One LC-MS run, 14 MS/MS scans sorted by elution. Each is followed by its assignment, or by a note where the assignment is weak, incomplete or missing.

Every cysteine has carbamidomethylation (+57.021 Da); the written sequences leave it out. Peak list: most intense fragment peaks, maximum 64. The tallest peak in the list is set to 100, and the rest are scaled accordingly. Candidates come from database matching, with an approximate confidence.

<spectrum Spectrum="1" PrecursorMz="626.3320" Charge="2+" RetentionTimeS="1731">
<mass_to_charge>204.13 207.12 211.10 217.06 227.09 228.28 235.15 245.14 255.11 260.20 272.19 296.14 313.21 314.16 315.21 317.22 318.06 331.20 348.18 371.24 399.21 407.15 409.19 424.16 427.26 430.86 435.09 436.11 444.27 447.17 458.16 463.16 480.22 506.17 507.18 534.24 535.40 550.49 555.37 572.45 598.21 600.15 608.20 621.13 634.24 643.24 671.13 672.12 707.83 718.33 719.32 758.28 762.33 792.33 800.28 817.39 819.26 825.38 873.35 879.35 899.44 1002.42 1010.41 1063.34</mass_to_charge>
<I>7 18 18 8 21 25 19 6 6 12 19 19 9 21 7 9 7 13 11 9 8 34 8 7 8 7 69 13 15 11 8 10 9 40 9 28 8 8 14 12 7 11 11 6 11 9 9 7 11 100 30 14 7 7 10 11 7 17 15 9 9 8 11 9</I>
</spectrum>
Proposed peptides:
#1 [Gln->pyro-Glu]-QGEHVPHLVPR, 90%
Annotation: {"272.19": "y2+", "371.24": "y3+", "718.33": "y6+", "817.39": "y7+", "409.19": "y7++", "435.09": "b4+", "534.24": "b5+", "255.11": "y2-NH3+", "407.15": "a4+", "436.11": "b4+ 13C", "535.40": "b5+ 13C", "719.32": "y6+ 13C"}

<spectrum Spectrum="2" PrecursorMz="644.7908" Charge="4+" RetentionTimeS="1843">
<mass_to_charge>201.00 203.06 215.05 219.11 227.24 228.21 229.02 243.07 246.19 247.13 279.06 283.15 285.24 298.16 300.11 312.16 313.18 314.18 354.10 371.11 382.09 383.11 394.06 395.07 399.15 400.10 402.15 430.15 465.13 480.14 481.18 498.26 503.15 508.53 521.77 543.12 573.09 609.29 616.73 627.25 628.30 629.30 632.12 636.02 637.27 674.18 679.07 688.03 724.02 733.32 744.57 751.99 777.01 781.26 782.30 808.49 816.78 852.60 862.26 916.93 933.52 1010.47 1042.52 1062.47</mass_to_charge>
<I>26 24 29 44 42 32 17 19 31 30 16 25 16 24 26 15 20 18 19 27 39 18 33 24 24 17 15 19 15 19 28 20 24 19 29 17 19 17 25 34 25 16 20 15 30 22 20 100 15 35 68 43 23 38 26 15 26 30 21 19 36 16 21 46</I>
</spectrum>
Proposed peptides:
#1 DSLNLESNSEITEETHSHYNEK, 99%
Annotation: {"508.53": "y8++", "637.27": "y10++", "688.03": "y11++", "744.57": "y12++", "852.60": "y14++", "203.06": "b2+", "430.15": "b4+", "543.12": "b5+", "781.26": "b14++", "298.16": "b3-H2O+"}

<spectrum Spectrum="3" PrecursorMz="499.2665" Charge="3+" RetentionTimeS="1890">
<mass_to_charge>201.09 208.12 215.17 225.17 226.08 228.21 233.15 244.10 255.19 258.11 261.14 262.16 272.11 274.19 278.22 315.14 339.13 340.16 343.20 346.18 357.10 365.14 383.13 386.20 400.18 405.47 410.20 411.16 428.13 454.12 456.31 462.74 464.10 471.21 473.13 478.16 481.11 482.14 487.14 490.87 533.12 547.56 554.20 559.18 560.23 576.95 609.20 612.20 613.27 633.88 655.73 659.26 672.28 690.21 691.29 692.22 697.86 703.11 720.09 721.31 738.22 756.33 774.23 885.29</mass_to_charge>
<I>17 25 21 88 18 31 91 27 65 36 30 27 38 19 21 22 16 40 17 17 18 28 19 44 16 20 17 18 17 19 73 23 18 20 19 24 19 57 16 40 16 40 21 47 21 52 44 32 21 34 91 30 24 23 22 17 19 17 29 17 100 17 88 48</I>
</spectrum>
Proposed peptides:
#1 SVSEGLNHIGVVER, 90%
Annotation: {"559.18": "y5+", "672.28": "y6+", "405.47": "y7++", "462.74": "y8++", "612.20": "y11++", "655.73": "y12++", "274.19": "b3+", "547.56": "y10++ or b11++", "560.23": "y5+ 13C"}

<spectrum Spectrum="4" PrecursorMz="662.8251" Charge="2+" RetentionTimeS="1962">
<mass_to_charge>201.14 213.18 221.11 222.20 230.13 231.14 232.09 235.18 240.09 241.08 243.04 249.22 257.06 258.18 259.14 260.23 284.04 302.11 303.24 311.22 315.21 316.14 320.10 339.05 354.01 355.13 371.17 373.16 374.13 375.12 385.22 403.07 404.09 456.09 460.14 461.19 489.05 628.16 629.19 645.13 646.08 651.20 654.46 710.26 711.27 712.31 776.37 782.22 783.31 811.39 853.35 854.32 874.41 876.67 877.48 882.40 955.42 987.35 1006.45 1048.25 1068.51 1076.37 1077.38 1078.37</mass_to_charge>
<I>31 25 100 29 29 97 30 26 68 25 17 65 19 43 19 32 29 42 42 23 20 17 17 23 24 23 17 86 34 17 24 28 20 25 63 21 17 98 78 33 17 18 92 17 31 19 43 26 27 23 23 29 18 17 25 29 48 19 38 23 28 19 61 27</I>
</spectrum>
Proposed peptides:
#1 FTAETFPASPEK, 99%
Annotation: {"373.16": "y3+", "460.14": "y4+", "628.16": "y6+", "1076.37": "y10+", "249.22": "b2+", "320.10": "b3+", "231.14": "b2-H2O+", "302.11": "b3-H2O+", "776.37": "b7-H2O+", "221.11": "a2+", "461.19": "y4+ 13C"}

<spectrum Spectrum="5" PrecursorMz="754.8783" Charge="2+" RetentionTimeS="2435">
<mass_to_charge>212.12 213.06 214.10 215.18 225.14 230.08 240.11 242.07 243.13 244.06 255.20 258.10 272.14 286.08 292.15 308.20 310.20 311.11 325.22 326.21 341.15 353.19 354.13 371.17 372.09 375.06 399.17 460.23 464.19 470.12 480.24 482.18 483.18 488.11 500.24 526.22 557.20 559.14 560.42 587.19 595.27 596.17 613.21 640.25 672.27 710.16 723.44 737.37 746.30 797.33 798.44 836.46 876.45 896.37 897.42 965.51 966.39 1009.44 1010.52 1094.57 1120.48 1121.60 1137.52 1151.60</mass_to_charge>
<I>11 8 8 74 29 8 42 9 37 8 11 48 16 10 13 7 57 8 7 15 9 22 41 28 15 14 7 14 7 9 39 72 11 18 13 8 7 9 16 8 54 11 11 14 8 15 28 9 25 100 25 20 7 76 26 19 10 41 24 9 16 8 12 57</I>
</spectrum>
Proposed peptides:
#1 ELEQLVSDDGIYK, 99%
Annotation: {"310.20": "y2+", "480.24": "y4+", "595.27": "y5+", "710.16": "y6+", "797.33": "y7+", "399.17": "y7++", "896.37": "y8+", "1009.44": "y9+", "1137.52": "y10+", "243.13": "b2+", "500.24": "b4+", "613.21": "b5+", "292.15": "y2-H2O+", "1120.48": "y10-NH3+", "225.14": "b2-H2O+", "354.13": "b3-H2O+", "482.18": "b4-H2O+", "215.18": "a2+", "798.44": "y7+ 13C", "1010.52": "y9+ 13C", "1121.60": "y10-NH3+ 13C"}

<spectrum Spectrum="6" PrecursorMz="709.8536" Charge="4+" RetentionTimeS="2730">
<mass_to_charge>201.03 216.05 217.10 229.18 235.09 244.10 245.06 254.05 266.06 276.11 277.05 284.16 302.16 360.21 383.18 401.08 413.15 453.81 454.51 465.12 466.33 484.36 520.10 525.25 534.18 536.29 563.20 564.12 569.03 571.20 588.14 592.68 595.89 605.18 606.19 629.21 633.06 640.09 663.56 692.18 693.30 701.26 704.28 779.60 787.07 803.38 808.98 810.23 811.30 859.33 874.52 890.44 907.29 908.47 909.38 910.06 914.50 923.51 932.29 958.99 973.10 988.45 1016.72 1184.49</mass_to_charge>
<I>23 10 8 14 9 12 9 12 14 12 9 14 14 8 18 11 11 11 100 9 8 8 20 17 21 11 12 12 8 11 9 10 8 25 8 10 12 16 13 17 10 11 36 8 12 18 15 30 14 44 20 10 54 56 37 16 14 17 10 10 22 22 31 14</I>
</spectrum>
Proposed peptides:
#1 VTAEVSPHHLLLCDEDIPGLDTNYK, 90%
Annotation: {"640.09": "y5+", "810.23": "y7+", "907.29": "y8+", "454.51": "y8++", "201.03": "b2+", "401.08": "b4+", "536.29": "b10++", "1184.49": "b11+", "592.68": "b11++", "787.07": "b14++", "908.47": "b16++", "254.05": "b3-H2O+", "244.10": "a3+", "811.30": "y7+ 13C"}

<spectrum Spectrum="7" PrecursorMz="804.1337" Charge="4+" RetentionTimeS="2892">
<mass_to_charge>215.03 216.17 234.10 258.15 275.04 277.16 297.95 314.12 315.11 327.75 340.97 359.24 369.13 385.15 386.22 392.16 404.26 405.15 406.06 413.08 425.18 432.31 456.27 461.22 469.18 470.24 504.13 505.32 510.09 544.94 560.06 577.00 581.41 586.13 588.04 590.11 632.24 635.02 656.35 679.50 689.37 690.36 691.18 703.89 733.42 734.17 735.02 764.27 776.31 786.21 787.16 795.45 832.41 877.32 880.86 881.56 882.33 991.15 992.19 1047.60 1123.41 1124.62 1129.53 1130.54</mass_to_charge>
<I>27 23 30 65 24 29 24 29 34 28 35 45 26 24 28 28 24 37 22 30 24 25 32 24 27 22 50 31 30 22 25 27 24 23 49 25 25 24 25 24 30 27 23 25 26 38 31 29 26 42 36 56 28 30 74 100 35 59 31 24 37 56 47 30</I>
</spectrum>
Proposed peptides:
#1 ESCEEVEQELGYPCFVKPANLGSSVGISK, 90%
Annotation: {"234.10": "y2+", "404.26": "y4+", "1129.53": "y12+", "832.41": "y16++", "880.86": "y17++", "991.15": "y19++", "1047.60": "y20++", "635.02": "b5+", "734.17": "b6+", "1130.54": "y12+ 13C"}

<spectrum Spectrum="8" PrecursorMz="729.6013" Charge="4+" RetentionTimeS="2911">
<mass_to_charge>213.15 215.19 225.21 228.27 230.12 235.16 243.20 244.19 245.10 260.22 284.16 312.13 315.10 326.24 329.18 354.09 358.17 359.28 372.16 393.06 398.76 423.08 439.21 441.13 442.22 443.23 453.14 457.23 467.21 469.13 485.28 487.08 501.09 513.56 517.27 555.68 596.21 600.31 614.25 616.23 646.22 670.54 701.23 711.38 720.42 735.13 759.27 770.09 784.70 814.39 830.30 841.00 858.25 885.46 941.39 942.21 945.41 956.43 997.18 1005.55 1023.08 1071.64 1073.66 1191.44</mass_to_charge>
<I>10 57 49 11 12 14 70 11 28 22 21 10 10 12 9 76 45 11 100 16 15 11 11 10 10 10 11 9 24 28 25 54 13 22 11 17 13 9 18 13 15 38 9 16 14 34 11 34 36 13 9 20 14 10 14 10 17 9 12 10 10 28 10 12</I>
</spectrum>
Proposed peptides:
#1 GIIVNDYMQTEIPHIYAVGECAEHR, 90%
Annotation: {"312.13": "y2+", "441.13": "y3+", "858.25": "y7+", "1191.44": "y10+", "770.09": "y13++", "941.39": "y16++", "1005.55": "y17++", "284.16": "b3+"}

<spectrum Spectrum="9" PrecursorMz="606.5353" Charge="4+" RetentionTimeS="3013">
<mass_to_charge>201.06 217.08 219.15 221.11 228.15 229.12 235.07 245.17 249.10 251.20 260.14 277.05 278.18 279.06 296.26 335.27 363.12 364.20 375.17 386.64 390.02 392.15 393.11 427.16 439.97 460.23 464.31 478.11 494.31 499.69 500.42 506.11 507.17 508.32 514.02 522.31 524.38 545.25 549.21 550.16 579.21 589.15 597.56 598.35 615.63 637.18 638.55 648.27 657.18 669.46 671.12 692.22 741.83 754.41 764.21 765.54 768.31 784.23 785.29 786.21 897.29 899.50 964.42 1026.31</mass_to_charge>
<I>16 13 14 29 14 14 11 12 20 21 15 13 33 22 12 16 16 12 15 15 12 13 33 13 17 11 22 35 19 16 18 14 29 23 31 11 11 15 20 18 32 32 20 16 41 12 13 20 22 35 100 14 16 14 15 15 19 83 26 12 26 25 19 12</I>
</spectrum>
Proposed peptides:
#1 AFYHDHVGVADQWIDYIDMK, 99%
Annotation: {"278.18": "y2+", "393.11": "y3+", "506.11": "y4+", "669.46": "y5+", "335.27": "y5++", "784.23": "y6+", "897.29": "y7+", "219.15": "b2+", "464.31": "b8++", "1026.31": "b9+", "514.02": "b9++", "549.21": "b10++", "671.12": "b12++", "201.06": "b2-H2O+", "260.14": "b4++ or y2-H2O+", "785.29": "y6+ 13C"}

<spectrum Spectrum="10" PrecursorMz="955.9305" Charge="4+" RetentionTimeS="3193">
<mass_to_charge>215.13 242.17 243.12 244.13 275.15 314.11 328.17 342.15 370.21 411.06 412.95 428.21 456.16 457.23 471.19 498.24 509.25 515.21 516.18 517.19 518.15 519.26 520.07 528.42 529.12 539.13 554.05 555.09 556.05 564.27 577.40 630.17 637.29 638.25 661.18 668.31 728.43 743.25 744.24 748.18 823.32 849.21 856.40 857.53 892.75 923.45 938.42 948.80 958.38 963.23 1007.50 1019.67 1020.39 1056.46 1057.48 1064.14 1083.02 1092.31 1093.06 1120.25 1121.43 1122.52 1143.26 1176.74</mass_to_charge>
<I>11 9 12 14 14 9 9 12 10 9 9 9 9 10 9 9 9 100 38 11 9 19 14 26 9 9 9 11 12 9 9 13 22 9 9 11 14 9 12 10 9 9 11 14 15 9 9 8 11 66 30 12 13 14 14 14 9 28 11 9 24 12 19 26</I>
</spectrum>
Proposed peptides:
#1 AIENQCFVAACNCTGSNPDNEFAGHSLIIDPWGR, 90%
Annotation: {"515.21": "y4+", "630.17": "y5+", "743.25": "y6+", "856.40": "y7+", "1056.46": "y9+", "1019.67": "y18++", "314.11": "b3+", "428.21": "b4+", "556.05": "b5+", "411.06": "b4-NH3+", "539.13": "b5-NH3+", "516.18": "y4+ 13C"}

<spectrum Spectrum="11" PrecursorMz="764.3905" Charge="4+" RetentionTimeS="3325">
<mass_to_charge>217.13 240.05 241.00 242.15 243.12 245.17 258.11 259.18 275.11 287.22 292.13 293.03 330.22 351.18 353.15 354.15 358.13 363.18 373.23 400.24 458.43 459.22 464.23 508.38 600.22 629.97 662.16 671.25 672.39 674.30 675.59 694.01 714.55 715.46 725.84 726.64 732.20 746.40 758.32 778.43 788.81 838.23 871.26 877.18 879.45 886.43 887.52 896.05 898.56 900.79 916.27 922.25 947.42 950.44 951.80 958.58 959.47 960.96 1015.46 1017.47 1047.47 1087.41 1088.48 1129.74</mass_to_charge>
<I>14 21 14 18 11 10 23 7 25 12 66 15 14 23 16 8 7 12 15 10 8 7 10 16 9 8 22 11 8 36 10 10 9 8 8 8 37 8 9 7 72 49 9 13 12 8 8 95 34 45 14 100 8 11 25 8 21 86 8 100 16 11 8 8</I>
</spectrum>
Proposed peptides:
#1 YQAGGANHYSISELLKPFQATSNLIGM[Oxidation]K, 99%
Annotation: {"351.18": "y3+", "464.23": "y4+", "778.43": "y7+", "879.45": "y8+", "950.44": "y9+", "947.42": "y17++", "1047.47": "y19++", "898.56": "y25+++", "922.25": "y26+++", "292.13": "b2+", "363.18": "b3+", "400.24": "b8++", "746.40": "b14++", "788.81": "b22+++", "674.30": "y6-NH3+", "662.16": "b7+ or y12++"}

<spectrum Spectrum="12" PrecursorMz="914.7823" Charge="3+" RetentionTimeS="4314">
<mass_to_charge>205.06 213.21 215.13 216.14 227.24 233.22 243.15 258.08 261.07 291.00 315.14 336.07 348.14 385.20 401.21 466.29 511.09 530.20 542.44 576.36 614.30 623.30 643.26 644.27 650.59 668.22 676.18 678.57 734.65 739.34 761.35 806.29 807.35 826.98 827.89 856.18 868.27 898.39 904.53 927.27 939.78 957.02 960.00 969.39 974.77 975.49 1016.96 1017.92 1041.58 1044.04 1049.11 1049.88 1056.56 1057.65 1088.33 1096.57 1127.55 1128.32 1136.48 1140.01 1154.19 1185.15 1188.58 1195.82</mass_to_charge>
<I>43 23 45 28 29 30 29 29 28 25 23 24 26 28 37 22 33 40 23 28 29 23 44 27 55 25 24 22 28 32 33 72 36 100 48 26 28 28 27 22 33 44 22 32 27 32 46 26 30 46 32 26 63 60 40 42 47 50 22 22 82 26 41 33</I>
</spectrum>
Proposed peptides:
#1 GFMTDSAPLHGIEQMASYYIEIIR, 99%
Annotation: {"401.21": "y3+", "530.20": "y4+", "643.26": "y5+", "806.29": "y6+", "969.39": "y7+", "1056.56": "y8+", "1127.55": "y9+", "1016.96": "y17++", "205.06": "b2+", "336.07": "b3+", "614.30": "b12++", "678.57": "y17+++ or b13++"}

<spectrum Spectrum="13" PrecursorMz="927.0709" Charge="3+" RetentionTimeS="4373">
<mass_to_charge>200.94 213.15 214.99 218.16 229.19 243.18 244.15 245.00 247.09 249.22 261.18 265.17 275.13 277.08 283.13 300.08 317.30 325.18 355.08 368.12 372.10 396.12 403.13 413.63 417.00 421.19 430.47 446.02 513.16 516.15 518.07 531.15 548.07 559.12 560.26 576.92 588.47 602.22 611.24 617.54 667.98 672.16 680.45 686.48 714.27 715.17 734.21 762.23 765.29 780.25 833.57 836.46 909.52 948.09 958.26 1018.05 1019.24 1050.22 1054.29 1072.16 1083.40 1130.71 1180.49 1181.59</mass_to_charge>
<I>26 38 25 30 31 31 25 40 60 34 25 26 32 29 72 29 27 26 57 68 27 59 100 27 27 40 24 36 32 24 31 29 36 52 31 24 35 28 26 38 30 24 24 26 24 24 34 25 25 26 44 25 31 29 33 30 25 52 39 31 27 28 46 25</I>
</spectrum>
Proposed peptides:
#1 EYQMEGFAM[Oxidation]FEHMIESIEDEVAK, 60%
#2 EYQMEGFAMFEHM[Oxidation]IESIEDEVAK, 25%
Annotation, assuming the first: {"218.16": "y2+", "317.30": "y3+", "765.29": "y13++", "948.09": "y16++", "1050.22": "y18++", "1180.49": "y20++", "421.19": "b3+", "275.13": "b2-H2O+", "265.17": "a2+", "446.02": "y4+ or y8++"}

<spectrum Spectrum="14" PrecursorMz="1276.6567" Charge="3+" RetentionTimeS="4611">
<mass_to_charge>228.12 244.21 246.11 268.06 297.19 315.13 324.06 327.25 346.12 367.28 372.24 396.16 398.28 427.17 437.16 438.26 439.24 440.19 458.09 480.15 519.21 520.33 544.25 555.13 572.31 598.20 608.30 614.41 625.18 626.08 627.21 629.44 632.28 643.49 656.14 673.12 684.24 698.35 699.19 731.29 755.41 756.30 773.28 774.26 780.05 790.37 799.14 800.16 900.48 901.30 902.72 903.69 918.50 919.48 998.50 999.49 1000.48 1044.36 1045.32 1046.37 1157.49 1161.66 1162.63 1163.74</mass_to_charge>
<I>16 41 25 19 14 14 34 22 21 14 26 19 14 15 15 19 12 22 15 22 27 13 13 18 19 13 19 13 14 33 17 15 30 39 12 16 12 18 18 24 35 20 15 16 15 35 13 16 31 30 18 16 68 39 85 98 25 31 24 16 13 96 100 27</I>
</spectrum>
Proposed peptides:
#1 SGTVLNAFQPELSNGSLMDIGVYCIYPAVVLFGAPK, 90%
Annotation: {"244.21": "y2+", "315.13": "y3+", "372.24": "y4+", "519.21": "y5+", "632.28": "y6+", "731.29": "y7+", "998.50": "y10+", "1161.66": "y11+", "1157.49": "y21++", "246.11": "b3+", "458.09": "b5+", "572.31": "b6+", "643.49": "b7+", "790.37": "b8+", "918.50": "b9+", "297.19": "y3-H2O+", "614.41": "y6-H2O+", "228.12": "b3-H2O+", "327.25": "b4-H2O+", "440.19": "b5-H2O+", "773.28": "b8-NH3+", "900.48": "b9-H2O+", "919.48": "b9+ 13C"}

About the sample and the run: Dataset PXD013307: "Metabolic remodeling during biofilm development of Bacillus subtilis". Sampled organism(s): Bacillus subtilis subsp. subtilis NCIB 3610 = ATCC 6051 = DSM 10. Experimental condition: strain: NCIB 3610; material: pellicle biofilm cells; time: 32 h. Proteolytic enzyme: trypsin. Note that fragmentation was by HCD. MS2 resolution: low (0.5 m/z tolerance).